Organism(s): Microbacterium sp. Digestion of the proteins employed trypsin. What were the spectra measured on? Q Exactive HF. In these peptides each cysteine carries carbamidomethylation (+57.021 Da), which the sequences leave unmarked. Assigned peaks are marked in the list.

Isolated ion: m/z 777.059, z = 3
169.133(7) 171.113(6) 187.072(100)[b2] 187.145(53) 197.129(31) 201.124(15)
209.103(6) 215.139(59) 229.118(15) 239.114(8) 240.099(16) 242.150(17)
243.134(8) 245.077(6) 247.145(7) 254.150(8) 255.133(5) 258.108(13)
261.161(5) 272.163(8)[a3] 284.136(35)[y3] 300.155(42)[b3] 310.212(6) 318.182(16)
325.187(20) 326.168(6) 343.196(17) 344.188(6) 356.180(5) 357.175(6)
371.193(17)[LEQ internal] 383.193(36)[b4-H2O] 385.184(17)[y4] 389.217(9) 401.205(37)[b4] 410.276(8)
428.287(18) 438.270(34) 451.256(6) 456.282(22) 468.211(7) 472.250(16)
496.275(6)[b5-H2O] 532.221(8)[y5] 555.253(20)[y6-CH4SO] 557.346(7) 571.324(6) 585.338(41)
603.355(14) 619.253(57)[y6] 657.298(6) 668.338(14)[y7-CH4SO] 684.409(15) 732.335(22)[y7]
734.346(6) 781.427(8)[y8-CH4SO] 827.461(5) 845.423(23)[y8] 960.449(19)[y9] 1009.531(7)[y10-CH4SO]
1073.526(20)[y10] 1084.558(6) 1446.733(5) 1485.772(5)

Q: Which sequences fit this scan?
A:
1. GELTLEQLDEKLDLLSM[Oxidation]THAG - 99%